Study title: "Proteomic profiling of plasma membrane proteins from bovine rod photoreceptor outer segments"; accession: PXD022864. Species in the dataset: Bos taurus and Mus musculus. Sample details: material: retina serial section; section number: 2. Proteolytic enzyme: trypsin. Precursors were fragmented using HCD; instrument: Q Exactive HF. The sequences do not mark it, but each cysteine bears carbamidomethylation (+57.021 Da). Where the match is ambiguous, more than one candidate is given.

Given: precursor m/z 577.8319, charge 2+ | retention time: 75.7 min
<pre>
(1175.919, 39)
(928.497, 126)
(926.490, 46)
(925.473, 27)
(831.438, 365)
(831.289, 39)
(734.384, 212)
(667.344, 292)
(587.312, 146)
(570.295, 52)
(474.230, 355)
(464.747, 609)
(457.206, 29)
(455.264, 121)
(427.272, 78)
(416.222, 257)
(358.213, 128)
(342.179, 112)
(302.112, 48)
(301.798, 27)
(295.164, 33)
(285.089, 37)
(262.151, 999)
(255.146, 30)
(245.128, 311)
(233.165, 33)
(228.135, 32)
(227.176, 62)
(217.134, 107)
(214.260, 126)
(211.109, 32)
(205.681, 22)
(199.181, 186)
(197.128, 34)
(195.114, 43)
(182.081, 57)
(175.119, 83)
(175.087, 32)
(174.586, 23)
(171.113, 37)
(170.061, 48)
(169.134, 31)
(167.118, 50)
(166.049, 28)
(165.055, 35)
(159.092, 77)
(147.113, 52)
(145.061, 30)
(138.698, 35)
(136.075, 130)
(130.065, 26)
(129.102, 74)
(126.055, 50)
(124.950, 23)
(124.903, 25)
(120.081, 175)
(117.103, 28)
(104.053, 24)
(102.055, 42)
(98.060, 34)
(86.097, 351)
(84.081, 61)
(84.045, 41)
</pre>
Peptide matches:
1. LIPPFIPDSR: 99%
Modified residues: none | Theoretical neutral mass: 1153.6495 Da | Precursor error: -0.3 ppm | Share of listed intensity explained: 73% | Cleavages seen: 7 of 9 | Protein: Rhodopsin kinase GRK1 (Grk1, Q9WVL4) | Organism: Mus musculus
Ions assigned:
262.151,y2
464.747,y8(2+)
831.438,y7
474.230,y4
86.097,Imm-L/I
245.128,y2-NH3
667.344,int. PPFIPD
416.222,y7(2+)
734.384,y6
199.181,a2
120.081,Imm-F
587.312,y5
358.213,int. PFI
928.497,y8
455.264,int. IPPF
342.179,int. PPF
175.119,y1
227.176,b2
570.295,y5-NH3
167.118,int. PP-CO
195.114,int. PP
457.206,y4-NH3